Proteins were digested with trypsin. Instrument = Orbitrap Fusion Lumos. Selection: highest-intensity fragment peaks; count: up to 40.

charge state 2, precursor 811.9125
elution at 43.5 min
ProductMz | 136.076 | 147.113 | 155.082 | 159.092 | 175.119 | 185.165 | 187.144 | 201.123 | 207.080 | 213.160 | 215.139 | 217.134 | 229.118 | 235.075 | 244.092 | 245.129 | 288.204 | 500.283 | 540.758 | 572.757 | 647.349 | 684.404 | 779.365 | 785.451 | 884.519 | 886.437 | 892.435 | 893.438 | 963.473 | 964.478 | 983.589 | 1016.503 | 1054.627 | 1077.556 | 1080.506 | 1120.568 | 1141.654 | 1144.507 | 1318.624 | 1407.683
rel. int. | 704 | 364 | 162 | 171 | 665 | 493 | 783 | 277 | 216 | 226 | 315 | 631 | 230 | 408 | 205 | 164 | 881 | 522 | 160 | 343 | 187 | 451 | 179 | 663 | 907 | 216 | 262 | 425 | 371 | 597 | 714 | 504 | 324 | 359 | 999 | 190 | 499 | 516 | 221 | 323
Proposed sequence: YGGGM(ox)SAVVTPIADIR 99%
Elemental formula: C70H115N19O23S | Mass error: -1.8 ppm | Intensity explained: 35% | Bonds covered: 8 of 15 | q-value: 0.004 | Cleavage: one end was not made by the enzyme | Order not shown by the fragments: Y1-M5, P11-D14
Ions assigned:
136.076 immonium Y
175.119 y1
288.204 y2
684.404 y6
785.451 y7
884.519 y8
983.589 y9
1054.627 y10
1141.654 y11